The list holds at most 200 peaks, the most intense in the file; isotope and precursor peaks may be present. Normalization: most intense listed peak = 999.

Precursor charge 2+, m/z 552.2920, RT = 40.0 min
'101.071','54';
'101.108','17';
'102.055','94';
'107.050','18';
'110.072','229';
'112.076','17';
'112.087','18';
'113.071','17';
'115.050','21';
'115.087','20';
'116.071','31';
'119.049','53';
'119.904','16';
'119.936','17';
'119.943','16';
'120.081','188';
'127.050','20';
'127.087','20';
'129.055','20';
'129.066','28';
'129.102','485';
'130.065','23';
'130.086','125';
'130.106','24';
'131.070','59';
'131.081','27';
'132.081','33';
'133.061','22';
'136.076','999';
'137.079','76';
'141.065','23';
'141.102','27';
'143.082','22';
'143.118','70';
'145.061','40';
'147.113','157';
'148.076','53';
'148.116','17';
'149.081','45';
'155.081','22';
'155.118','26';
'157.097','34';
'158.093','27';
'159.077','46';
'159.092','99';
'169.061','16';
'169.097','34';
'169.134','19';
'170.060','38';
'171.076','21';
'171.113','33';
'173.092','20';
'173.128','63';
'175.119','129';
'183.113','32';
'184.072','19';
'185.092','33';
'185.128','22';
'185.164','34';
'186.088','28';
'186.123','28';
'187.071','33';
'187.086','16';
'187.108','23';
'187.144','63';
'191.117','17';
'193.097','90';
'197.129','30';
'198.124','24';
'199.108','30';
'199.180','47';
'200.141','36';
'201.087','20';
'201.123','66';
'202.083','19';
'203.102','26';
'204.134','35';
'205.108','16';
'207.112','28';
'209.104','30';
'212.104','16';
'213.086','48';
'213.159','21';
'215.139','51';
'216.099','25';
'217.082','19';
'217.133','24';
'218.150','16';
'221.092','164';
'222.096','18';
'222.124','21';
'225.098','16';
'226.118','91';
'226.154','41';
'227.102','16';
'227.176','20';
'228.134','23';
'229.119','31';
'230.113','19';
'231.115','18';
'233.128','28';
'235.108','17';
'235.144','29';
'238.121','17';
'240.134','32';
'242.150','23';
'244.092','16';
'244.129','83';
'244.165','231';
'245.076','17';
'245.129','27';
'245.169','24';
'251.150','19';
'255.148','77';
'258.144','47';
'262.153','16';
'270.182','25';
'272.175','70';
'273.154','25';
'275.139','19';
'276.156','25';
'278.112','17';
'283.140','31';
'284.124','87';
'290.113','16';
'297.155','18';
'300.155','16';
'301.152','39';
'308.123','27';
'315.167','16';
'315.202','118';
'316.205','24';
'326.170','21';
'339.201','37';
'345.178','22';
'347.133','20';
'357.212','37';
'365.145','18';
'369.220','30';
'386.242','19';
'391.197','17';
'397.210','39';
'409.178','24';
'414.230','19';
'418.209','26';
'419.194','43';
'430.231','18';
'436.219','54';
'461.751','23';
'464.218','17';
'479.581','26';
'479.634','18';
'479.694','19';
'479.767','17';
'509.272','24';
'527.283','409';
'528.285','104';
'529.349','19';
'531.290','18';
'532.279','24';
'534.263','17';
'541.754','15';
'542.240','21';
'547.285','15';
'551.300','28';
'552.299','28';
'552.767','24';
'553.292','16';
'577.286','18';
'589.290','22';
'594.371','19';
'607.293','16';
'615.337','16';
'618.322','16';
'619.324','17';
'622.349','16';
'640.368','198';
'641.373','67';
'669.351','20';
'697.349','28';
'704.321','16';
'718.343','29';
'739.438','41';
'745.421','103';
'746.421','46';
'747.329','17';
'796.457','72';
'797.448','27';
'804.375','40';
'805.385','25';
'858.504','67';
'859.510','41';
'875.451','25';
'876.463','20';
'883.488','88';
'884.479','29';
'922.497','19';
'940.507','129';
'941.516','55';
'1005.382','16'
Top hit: YGSGVLPDAPK, almost certain
Monoisotopic mass: 1102.5659 Da
Mass error: +3.2 ppm
Explained intensity: 48%
Protein match: RNA polymerase-associated protein RTF1 homolog (RTF1, Q92541)
Species: Homo sapiens
Peaks accounted for: imm(Y) (136.076) | y1-H2O (129.102) | y5 (527.283) | y2 (244.165) | y6 (640.368) | b2 (221.092) | y1 (147.113) | y10 (940.507) | y1-NH3 (130.086) | y3 (315.202) | y5 iso1 (528.285) | internal SGV-H2O (226.118) | a2 (193.097) | y9 (883.488) | internal PDA (284.124) | internal SGV (244.129) | imm(Y) iso1 (137.079) | y8 (796.457) | y6 iso1 (641.373) | y10 iso1 (941.516) | a5 (436.219) | y2-H2O (226.154) | y7 (739.438) | internal GSGV (301.152) | internal LPDA (397.210) | internal SGVL (357.212) | b3 (308.123) | internal GVL (270.182) | y1-H2O iso1 (130.106) | y5-H2O (509.272) | y2 iso1 (245.169) | y3 iso1 (316.205) | y10-H2O++ (461.751) | internal LPD (326.170) | b4-H2O (347.133) | y10-H2O (922.497) | internal GSG (202.083) | internal GSG-H2O (184.072) | b4 (365.145) | y4 (430.231) | b2 iso1 (222.096) | y1 iso1 (148.116) | imm(K) (101.108) | b5 (464.218) | y6-H2O (622.349) | b3-H2O (290.113)

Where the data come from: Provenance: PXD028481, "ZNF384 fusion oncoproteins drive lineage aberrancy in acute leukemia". The specimen is from Homo sapiens. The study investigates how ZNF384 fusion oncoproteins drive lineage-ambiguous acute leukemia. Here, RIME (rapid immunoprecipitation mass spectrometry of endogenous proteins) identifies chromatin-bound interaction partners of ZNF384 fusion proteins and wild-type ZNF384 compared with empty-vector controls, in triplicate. The digestion used trypsin. The instrument in this experiment was Q Exactive; ions were fragmented by HCD.